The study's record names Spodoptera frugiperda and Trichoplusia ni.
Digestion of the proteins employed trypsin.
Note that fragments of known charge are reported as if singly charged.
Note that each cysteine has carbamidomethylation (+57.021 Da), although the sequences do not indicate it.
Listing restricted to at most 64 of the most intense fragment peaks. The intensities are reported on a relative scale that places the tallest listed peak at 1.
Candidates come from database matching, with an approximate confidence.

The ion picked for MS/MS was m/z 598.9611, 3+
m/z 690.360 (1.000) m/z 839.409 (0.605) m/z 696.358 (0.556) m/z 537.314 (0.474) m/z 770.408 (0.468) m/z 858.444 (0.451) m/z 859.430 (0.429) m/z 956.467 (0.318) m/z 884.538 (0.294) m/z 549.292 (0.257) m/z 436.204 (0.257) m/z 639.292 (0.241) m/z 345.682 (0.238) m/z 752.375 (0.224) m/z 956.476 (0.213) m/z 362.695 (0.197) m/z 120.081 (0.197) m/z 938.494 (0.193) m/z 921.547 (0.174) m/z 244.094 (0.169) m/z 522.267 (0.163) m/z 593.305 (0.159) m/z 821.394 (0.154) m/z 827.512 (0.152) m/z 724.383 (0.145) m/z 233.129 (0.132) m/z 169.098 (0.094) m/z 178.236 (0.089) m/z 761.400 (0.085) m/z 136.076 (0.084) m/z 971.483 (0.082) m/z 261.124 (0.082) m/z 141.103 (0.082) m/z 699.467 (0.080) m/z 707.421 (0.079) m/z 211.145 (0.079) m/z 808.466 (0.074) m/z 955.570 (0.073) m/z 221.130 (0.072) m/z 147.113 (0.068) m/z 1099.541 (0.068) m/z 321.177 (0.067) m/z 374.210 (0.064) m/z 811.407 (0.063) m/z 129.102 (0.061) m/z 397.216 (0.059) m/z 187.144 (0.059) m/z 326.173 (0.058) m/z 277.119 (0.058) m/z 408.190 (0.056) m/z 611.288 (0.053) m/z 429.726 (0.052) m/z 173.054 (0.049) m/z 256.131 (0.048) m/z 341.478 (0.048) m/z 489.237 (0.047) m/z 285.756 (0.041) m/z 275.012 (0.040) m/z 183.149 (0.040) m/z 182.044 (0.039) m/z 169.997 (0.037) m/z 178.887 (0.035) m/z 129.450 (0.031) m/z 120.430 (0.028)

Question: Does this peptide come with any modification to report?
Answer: Yep: deamidation on N12.

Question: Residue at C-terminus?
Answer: K, lysine.

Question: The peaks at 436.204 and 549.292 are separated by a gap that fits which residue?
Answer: The spacing comes out at 113.088. That corresponds to leucine or isoleucine (L/I), residue mass 113.084.

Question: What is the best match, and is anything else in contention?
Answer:
* FDRGYISPYFIN(deam)SSK	0.99

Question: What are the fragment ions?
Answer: {"839.409": "b7", "696.358": "y6", "859.430": "y7", "549.292": "y5", "436.204": "y4", "639.292": "b5", "752.375": "b6", "956.476": "y8", "120.081": "imm F", "821.394": "b7-18", "724.383": "a6", "136.076": "imm Y", "147.113": "y1", "321.177": "y3", "811.407": "a7", "129.102": "y1-18"}